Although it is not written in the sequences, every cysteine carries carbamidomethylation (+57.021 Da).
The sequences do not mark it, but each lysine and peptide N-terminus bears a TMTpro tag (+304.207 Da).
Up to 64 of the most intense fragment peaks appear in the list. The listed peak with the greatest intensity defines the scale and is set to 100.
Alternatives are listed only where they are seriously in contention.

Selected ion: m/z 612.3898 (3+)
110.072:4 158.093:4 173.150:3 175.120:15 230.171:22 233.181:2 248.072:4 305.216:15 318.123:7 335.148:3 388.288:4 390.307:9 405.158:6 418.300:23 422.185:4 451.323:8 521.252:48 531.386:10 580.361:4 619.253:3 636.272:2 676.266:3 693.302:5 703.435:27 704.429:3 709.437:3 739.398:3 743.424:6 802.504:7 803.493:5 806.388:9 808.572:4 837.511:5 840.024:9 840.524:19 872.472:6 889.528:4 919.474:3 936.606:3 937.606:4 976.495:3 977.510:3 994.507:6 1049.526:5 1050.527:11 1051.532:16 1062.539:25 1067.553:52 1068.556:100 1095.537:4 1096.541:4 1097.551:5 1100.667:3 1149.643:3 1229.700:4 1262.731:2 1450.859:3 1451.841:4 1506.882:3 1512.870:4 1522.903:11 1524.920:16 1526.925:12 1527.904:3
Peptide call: LLKEYEK
How sure: strong
Next best: none
Modified residues: only the fixed ones
Intensity explained: 13%
Cleavages seen: 6 of 6
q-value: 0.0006
Protein match: DCC-interacting protein 13-alpha (Appl1, Q8K3H0)
Taxon: Mus musculus
Assigned peaks: 305.22 is cleaved tag | 390.31 is a1 | 418.30 is b1 | 451.32 is y1 | 531.39 is b2 | 580.36 is y2 | 709.44 is y6²⁺ | 743.42 is y3 | 872.47 is y4
Probable co-eluting peptide: LLGDVSCR, charge 2, m/z 612.34; its peaks: 175.12 is y1 | 335.15 is y2 | 422.19 is y3 | 521.25 is y4 | 693.30 is y6 | 703.44 is b4 | 802.50 is b5 | 806.39 is y7

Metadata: Source organism: Mus musculus. Experimental condition: material: medial prefrontal cortex. Protein digestion was performed with trypsin. Spectra from Orbitrap Fusion Lumos.